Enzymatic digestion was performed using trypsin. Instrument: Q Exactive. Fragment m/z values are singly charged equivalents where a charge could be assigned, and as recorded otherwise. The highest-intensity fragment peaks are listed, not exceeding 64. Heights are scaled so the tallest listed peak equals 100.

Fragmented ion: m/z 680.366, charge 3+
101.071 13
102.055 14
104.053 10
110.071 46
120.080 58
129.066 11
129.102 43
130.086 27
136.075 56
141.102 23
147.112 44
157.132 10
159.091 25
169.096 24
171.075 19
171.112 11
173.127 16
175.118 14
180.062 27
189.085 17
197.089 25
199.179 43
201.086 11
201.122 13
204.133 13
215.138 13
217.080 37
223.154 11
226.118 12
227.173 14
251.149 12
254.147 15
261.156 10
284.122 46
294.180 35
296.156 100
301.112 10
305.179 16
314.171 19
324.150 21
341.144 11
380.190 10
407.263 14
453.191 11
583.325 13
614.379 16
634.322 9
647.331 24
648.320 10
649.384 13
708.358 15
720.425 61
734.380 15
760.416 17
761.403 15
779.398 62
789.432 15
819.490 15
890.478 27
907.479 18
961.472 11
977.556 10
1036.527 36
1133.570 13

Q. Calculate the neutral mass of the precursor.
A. Subtract 1.00728 from the m/z and multiply the result by 3: 2038.076 Da.

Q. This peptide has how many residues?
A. Peptide length = 19 residues.

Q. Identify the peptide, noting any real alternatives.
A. IEHTINAPADGTVAELLFK (99%)

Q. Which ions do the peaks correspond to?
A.
m/z 147.112: y1
m/z 294.180: y2
m/z 407.263: y3
m/z 204.133: y3^2
m/z 649.384: y5
m/z 720.425: y6
m/z 819.490: y7
m/z 977.556: y9
m/z 380.190: b3
m/z 708.358: b6
m/z 779.398: b7
m/z 129.102: y1-18
m/z 130.086: y1-17
m/z 890.478: y17-17^2
m/z 761.403: b7-18
m/z 215.138: a2
m/z 284.122: PAD internal
m/z 296.156: AEL-18 internal
m/z 314.171: AEL internal
m/z 341.144: PADG internal
m/z 102.055: E immonium
m/z 110.071: H immonium
m/z 120.080: F immonium